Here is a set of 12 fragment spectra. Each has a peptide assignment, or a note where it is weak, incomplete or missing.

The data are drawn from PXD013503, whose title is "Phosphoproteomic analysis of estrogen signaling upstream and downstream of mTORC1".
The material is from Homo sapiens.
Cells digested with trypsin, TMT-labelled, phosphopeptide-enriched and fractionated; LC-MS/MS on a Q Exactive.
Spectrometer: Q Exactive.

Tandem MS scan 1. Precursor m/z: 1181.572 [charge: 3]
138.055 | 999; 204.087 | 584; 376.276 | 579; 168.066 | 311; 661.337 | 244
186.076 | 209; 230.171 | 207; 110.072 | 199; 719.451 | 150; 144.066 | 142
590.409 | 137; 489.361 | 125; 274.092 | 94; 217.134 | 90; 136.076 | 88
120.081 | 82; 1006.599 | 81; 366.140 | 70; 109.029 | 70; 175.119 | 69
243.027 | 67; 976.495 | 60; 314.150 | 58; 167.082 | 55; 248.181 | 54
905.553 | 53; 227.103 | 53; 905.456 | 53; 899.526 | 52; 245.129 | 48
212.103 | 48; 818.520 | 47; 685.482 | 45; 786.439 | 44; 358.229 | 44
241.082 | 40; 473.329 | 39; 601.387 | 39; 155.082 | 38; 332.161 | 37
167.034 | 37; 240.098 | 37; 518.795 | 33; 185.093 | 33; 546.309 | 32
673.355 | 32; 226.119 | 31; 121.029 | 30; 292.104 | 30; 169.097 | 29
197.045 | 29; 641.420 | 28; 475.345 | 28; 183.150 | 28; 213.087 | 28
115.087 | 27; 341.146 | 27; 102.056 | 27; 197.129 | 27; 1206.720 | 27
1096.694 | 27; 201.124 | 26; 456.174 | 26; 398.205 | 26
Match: no reliable match

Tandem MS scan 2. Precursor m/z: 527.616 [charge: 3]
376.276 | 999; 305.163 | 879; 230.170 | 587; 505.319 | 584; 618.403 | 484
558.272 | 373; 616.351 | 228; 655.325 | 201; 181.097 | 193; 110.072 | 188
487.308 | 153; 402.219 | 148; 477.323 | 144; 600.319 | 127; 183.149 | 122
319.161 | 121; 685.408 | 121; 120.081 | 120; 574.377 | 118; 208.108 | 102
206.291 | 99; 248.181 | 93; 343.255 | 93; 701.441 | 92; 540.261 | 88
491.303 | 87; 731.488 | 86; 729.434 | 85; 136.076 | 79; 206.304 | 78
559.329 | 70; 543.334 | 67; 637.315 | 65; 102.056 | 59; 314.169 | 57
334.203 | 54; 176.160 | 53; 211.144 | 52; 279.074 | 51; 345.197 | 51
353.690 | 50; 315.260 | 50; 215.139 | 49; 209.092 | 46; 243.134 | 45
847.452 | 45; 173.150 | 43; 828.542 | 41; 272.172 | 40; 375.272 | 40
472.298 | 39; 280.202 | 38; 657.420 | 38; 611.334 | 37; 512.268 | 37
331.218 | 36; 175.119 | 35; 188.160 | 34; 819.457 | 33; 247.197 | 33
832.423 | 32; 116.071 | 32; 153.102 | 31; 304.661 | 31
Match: [TMT6plex]-DGSS[Phospho]PPLLEK[TMT6plex], probability 0.90 / [TMT6plex]-DGS[Phospho]SPPLLEK[TMT6plex], probability 0.10
Monoisotopic mass: 1579.8264 Da
Residues whose order the peaks leave open: S3-P5
Interpreted peaks for the leading candidate: {"y1": 376.276, "y2": 505.319, "y3": 618.403, "y4": 731.488, "y5": 828.542, "b1": 345.197, "b2": 402.219, "y2-H2O": 487.308, "b4-H3PO4": 558.272, "b5-H3PO4": 655.325, "E immonium": 102.056, "whole tag": 230.170}

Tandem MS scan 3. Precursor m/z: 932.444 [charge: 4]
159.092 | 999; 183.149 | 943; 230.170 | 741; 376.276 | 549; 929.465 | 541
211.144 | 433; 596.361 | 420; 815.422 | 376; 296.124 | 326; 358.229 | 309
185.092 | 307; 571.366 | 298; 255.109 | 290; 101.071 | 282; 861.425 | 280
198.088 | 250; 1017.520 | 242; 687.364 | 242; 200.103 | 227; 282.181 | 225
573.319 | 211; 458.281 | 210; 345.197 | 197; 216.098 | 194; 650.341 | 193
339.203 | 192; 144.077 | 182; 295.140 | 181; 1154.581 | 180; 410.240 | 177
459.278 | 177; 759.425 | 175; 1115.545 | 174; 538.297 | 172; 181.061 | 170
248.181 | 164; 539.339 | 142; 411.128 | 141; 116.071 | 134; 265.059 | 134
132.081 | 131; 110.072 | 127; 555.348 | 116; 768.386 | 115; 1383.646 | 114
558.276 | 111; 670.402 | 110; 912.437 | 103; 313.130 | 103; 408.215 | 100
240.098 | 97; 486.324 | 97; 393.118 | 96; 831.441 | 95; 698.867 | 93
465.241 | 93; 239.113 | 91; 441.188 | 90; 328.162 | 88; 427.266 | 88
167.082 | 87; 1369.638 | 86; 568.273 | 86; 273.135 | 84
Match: [TMT6plex]-QTNNQNWGS[Phospho]QPIAQQPLQGGDHSGNYGYK[TMT6plex] at M+1, probability 0.98
Monoisotopic mass: 3724.7425 Da
Residues whose order the peaks leave open: G8-Q15, P16-Q18, G19-D21, S23-N25
Interpreted peaks: {"y1": 376.276, "y2": 539.339, "y3": 596.361, "y4": 759.425, "y7": 1017.520, "y8": 1154.581, "y11": 1383.646, "y14++": 861.425, "b1": 358.229, "b2": 459.278, "b3": 573.319, "b4": 687.364, "b5": 815.422, "b6": 929.465, "b7": 1115.545, "b6-NH3": 912.437, "b10-H3PO4": 1369.638, "int PIA": 282.181, "int AQQ": 328.162, "int QPI": 339.203, "int S[Phospho]QP": 393.118, "int QPIA": 410.240, "int PIAQQ": 538.297, "int PLQGGD": 568.273, "Q immonium": 101.071, "H immonium": 110.072, "W immonium": 159.092, "whole tag": 230.170}

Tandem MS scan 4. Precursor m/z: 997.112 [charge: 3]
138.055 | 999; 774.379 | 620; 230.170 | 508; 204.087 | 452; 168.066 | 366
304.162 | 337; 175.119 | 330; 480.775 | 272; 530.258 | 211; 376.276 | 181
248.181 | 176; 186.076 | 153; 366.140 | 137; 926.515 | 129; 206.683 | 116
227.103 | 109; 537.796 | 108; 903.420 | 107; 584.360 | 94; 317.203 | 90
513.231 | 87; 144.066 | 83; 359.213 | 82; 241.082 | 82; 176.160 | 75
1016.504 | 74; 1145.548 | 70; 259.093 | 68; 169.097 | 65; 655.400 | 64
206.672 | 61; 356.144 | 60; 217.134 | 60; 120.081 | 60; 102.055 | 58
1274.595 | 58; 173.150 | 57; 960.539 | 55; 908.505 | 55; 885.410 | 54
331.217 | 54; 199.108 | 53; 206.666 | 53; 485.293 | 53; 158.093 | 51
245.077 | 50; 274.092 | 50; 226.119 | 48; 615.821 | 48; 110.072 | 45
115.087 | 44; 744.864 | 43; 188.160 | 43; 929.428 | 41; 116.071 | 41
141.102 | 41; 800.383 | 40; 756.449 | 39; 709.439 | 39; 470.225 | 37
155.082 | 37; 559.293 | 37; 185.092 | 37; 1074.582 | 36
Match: [TMT6plex]-EK[TMT6plex]EDNSS[Phospho]EEEEEIEPFPEER, probability 0.60 / [TMT6plex]-EK[TMT6plex]EDNS[Phospho]SEEEEEIEPFPEER, probability 0.35
Interpreted peaks for the leading candidate: {"y1": 175.119, "y2": 304.162, "y4": 530.258, "y6": 774.379, "y7": 903.420, "y8": 1016.504, "y9": 1145.548, "y10": 1274.595, "b1": 359.213, "b4": 960.539, "b4++": 480.775, "b5": 1074.582, "b5++": 537.796, "y1-NH3": 158.093, "y4-NH3": 513.231, "y7-H2O": 885.410, "b7-H3PO4++": 615.821, "b9-H3PO4++": 744.864, "a1": 331.217, "int PEE": 356.144, "E immonium": 102.055, "F immonium": 120.081, "whole tag": 230.170}

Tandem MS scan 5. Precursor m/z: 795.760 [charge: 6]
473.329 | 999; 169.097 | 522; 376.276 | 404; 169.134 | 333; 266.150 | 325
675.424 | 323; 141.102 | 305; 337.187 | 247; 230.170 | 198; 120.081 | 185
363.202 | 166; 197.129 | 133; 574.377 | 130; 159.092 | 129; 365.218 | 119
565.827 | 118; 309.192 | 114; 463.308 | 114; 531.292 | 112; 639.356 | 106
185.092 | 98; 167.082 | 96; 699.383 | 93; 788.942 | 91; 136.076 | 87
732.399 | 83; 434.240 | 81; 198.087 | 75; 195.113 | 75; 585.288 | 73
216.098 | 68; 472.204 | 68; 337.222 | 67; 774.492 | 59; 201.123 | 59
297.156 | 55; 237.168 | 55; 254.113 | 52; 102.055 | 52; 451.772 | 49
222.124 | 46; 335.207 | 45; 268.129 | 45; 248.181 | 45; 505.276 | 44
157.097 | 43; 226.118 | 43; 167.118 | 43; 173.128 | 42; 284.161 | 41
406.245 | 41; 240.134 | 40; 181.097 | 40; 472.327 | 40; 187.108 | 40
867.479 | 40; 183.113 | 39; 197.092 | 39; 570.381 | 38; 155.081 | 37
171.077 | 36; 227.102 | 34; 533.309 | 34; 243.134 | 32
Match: not identified

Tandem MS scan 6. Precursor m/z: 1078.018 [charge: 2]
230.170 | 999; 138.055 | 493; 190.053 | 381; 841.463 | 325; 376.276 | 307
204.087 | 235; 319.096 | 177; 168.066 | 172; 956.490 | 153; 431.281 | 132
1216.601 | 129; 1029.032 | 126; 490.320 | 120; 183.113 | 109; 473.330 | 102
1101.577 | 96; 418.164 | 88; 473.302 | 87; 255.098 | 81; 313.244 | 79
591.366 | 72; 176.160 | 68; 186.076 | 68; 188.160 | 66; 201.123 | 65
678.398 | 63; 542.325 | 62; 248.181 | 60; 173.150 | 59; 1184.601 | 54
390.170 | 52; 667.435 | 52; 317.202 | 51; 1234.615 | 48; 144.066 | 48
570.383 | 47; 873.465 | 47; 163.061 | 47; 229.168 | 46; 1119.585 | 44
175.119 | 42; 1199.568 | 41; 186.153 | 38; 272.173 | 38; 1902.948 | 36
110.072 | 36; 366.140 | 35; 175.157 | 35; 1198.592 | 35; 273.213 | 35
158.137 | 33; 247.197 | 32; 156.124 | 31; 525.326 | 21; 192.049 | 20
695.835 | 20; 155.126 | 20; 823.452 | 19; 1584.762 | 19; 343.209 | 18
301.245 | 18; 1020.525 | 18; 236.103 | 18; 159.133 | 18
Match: [TMT6plex]-SRS[Phospho]TTELDDYSTNK[TMT6plex], probability 0.70 / [TMT6plex]-SRSTT[Phospho]ELDDYSTNK[TMT6plex], probability 0.15 / [TMT6plex]-SRST[Phospho]TELDDYSTNK[TMT6plex], probability 0.10
Interpreted peaks for the leading candidate: {"y1": 376.276, "y2": 490.320, "y3": 591.366, "y4": 678.398, "y5": 841.463, "y6": 956.490, "y8": 1184.601, "b1": 317.202, "b2": 473.302, "y5-H2O": 823.452, "y12-H3PO4": 1584.762, "b3-H3PO4": 542.325, "b6-H3PO4": 873.465, "b8-H3PO4": 1101.577, "b9-H3PO4": 1216.601, "p-H3PO4++": 1029.032, "whole tag": 230.170}

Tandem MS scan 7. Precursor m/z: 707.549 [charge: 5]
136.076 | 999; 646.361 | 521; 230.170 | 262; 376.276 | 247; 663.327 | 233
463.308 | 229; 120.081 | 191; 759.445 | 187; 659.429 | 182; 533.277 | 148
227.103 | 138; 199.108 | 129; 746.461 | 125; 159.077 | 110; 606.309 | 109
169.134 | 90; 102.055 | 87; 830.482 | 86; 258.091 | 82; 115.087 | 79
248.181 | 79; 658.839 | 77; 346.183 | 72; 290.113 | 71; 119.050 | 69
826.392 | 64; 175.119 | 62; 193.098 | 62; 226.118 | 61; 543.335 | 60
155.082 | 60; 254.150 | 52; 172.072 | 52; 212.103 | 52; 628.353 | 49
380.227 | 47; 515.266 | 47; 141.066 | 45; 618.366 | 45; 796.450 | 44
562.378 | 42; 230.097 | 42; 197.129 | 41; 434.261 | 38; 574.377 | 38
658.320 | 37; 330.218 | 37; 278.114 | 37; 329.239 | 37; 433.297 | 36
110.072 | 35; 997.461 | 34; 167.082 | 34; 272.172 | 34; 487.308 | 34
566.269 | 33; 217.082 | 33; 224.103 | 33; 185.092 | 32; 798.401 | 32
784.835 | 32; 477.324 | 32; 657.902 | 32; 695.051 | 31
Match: unidentified

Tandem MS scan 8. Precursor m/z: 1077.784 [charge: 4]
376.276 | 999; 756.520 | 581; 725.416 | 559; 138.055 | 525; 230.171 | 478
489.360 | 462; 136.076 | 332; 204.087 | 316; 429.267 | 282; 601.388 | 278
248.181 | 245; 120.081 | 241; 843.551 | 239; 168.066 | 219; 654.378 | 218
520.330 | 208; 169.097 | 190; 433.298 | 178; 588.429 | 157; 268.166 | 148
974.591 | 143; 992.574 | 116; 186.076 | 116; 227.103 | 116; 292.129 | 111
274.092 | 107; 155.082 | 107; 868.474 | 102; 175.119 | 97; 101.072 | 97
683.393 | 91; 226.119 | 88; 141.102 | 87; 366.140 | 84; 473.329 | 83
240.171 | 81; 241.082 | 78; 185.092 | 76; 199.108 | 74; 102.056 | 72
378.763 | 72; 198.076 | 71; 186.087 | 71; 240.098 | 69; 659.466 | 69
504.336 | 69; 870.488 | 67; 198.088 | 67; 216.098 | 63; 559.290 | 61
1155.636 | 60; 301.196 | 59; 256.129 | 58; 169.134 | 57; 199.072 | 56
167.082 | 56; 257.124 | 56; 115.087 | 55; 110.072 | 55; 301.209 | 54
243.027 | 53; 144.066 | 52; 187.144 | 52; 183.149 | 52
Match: unassigned

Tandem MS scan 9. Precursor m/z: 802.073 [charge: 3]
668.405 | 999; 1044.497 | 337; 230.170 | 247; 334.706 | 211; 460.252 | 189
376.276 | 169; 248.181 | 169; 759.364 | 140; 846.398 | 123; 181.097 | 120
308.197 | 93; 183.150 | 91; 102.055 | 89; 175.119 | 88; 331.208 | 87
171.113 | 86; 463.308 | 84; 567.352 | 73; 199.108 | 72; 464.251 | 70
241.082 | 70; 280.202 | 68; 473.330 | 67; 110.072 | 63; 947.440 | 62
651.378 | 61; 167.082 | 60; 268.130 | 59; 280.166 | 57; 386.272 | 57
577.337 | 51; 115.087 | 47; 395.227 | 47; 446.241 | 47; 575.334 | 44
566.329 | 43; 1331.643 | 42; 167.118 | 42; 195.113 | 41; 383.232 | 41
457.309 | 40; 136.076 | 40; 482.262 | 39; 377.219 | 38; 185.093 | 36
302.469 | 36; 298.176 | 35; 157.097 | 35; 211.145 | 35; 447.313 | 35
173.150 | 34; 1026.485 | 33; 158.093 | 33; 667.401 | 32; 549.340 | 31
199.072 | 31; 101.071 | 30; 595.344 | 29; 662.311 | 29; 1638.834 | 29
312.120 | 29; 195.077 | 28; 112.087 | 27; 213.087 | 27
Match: [TMT6plex]-RAQT[Phospho]PPISSLPTSPSDEVGR, probability 0.99
Monoisotopic mass: 2403.1998 Da
Residues whose order the peaks leave open: Q3-T4, P5-I7, S8-L10, S15-D16, V18-G19
Interpreted peaks: {"y1": 175.119, "y3": 331.208, "y4": 460.252, "y6": 662.311, "y7": 759.364, "y8": 846.398, "y9": 947.440, "y10": 1044.497, "y13": 1331.643, "y16": 1638.834, "b1": 386.272, "b2": 457.309, "y1-NH3": 158.093, "y10-H2O": 1026.485, "b3-H2O": 567.352, "b4-H3PO4": 668.405, "b4-H3PO4++": 334.706, "b5-H3PO4++": 383.232, "b9-H3PO4++": 575.334, "int VG": 157.097, "int SP-H2O": 167.082, "int PP-CO": 167.118, "int PT-CO": 171.113, "int PT-H2O": 181.097, "int PI-CO": 183.150, "int SP": 185.093, "int PP": 195.113, "int PT": 199.108, "int PI": 211.145, "int PIS-H2O": 280.166, "int PIS": 298.176, "int PPI": 308.197, "int PPIS": 395.227, "int PPISS": 482.262, "int PPISSL": 595.344, "Q immonium": 101.071, "E immonium": 102.055, "R-NH3 immonium": 112.087, "whole tag": 230.170}

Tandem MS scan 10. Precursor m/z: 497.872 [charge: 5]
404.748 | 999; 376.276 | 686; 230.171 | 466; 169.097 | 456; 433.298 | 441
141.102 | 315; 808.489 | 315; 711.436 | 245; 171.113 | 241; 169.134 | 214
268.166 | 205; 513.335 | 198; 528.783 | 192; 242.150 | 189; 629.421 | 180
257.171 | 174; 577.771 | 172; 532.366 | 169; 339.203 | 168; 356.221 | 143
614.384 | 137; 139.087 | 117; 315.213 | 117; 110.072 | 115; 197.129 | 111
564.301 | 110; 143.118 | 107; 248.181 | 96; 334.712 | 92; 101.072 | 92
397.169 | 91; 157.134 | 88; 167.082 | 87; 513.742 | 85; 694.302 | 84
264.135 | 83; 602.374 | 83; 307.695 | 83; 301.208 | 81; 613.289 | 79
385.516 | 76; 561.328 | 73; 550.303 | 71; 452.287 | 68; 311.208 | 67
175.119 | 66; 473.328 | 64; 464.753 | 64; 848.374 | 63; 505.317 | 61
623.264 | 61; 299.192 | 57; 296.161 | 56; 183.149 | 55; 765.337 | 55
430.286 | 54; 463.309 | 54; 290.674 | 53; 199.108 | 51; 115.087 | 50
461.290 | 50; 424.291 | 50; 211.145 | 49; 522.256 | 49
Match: [TMT6plex]-RRGS[Phospho]MEQAPAVALPPTHK[TMT6plex] at M+1, probability 0.99
Monoisotopic mass: 2483.3238 Da
Residues whose order the peaks leave open: R1-E6, P9-A12
Interpreted peaks: {"y1": 376.276, "y2": 513.335, "y2++": 257.171, "y3": 614.384, "y3++": 307.695, "y4": 711.436, "y4++": 356.221, "y5": 808.489, "y5++": 404.748, "y6++": 461.290, "b6++": 513.742, "b7++": 577.771, "b7+++": 385.516, "b8++": 613.289, "y6-H2O++": 452.287, "b4-H3PO4++": 334.712, "b6-H3PO4++": 464.753, "b7-H3PO4++": 528.783, "b8-H3PO4++": 564.301, "int AP-CO": 141.102, "int AV-CO": 143.118, "int AP": 169.097, "int AV": 171.113, "int LP-CO": 183.149, "int PT": 199.108, "int LP": 211.145, "int AVA": 242.150, "int PAV": 268.166, "int PPT": 296.161, "int APAV": 339.203, "Q immonium": 101.072, "H immonium": 110.072, "whole tag": 230.171}

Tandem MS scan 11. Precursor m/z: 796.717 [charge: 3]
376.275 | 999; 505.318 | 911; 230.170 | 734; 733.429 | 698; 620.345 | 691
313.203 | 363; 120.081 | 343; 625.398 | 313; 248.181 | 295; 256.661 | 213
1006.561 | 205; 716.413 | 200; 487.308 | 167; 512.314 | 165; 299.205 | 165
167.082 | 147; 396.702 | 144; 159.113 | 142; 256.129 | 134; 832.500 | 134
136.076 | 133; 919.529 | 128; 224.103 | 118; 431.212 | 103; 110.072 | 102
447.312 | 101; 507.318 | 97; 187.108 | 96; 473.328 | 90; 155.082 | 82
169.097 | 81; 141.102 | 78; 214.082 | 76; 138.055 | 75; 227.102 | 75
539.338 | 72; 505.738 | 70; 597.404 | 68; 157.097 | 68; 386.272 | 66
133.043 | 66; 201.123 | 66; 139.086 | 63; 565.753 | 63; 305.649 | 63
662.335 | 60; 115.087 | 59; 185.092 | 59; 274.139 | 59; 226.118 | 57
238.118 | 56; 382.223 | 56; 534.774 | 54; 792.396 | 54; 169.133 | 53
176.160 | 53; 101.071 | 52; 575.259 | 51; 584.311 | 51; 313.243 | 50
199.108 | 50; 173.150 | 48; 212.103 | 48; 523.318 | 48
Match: no peptide assigned

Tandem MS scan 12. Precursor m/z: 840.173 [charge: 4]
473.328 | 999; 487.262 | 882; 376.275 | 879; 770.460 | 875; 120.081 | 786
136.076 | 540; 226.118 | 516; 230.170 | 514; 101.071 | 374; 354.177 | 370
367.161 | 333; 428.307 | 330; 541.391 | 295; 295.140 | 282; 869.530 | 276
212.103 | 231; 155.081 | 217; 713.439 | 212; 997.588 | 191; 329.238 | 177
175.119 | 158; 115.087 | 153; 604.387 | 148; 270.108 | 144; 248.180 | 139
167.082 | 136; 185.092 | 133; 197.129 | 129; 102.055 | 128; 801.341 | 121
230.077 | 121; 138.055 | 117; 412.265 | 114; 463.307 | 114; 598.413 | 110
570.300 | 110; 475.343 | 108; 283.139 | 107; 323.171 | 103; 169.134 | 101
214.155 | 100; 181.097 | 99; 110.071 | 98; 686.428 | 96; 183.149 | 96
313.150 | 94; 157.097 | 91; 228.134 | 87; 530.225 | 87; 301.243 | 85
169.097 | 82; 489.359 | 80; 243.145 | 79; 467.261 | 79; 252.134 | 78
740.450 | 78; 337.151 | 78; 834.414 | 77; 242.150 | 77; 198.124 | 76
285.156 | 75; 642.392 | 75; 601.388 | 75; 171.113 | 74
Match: no confident match